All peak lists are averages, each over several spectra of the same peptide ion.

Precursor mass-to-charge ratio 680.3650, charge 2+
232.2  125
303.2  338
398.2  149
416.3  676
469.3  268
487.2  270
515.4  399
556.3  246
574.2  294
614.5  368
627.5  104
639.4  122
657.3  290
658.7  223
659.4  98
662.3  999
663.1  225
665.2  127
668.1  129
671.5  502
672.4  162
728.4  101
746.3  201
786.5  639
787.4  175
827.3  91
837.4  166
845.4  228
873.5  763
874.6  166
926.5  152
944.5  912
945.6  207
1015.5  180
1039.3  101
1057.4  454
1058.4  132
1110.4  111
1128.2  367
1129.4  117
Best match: GSEAAASTAVVIAGR (high, 99%)
Modifications: none; Molecular formula: C56H98N18O21; Calculated mass: 1358.7154 Da; Intensity explained: 73%; Cleavages seen: 9 of 14; Protein match: Antithrombin-III (SERPINC1, P01008); Order not fixed by the main ion series: G1-A4, T8-A9, G14-R15
Fragment matches:
232.2: y2+
303.2: y3+
416.3: y4+
515.4: y5+
614.5: y6+
786.5: y8+
873.5: y9+
944.5: y10+
1015.5: y11+
487.2: b6+
574.2: b7+
746.3: b9+
845.4: b10+
1057.4: b12+
469.3: b6-H2O+
556.3: b7-H2O+
657.3: b8-H2O+
728.4: b9-H2O+
827.3: b10-H2O+
398.2: b5-H2O+ or y4-H2O+
926.5: b11-H2O+ or y10-H2O+
671.5: precursor-H2O++
787.4: y8+ M+1
874.6: y9+ M+1
945.6: y10+ M+1
1058.4: b12+ M+1

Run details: Species: Homo sapiens. Fragmentation method: CID. Fragment masses are of low resolution, good to about 0.5 m/z.